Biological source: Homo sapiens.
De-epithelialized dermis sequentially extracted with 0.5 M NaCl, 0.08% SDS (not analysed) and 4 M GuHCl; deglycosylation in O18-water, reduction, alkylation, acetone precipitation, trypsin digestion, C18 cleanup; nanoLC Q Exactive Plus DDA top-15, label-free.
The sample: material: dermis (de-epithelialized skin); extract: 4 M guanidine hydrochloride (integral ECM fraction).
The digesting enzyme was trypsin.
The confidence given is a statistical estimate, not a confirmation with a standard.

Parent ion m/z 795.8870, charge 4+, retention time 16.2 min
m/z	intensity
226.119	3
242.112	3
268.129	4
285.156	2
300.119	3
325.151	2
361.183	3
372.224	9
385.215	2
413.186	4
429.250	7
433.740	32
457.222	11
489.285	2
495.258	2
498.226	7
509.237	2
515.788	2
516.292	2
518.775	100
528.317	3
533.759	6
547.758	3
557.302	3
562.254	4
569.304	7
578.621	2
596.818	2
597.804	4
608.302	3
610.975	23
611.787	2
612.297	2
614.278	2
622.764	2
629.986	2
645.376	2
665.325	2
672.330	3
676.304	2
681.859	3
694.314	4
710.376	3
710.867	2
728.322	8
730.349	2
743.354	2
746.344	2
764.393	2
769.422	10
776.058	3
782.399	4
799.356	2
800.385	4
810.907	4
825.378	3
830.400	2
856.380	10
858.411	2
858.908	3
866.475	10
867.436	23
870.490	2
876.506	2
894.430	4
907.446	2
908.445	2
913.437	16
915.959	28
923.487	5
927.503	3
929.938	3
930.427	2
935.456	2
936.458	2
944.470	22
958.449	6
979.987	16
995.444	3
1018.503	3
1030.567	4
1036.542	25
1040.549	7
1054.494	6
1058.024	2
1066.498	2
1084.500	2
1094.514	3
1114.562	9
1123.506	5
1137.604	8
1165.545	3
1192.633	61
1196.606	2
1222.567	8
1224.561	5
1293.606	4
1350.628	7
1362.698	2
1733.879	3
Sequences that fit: {"GAP[Oxidation]GEKGEGGPP[Oxidation]GVAGPP[Oxidation]GGSGPAGPP[Oxidation]GPQGVKGER": "uncertain"}
Assigned peaks: internal AGP (226.119) | b3+ (242.112) | internal GPP[Oxidation] (268.129) | internal QGV (285.156) | internal P[Oxidation]GE (300.119) | internal GGPP[Oxidation] (325.151) | y3+ (361.183) | y4+ (489.285) | internal PP[Oxidation]GVAG (495.258) | b13++ (562.254) | y11++ (569.304) | y19+++ (578.621) | y12++ (597.804) | y20+++ (610.975) | b14++ (611.787) | internal P[Oxidation]GEKGE (614.278) | y21+++ (629.986) | y6+ (645.376) | y14++ (681.859) | y15++ (710.376) | y17++ (782.399) | b9+ (799.356) | b19-H2O++ (800.385) | y18++ (810.907) | b10+ (856.380) | y19-NH3++ (858.908) | y19++ (867.436) | y8+ (870.490) | y20-NH3++ (907.446) | y20++ (915.959) | y9+ (927.503) | y21-H2O++ (935.456) | y21++ (944.470) | b23++ (958.449) | y22++ (979.987) | y10+ (1040.549) | y24++ (1058.024) | b12+ (1066.498) | y25++ (1114.562) | b13+ (1123.506) | y11+ (1137.604) | b14+ (1222.567) | b15+ (1293.606) | b16+ (1350.628) | y14+ (1362.698) | y19+ (1733.879)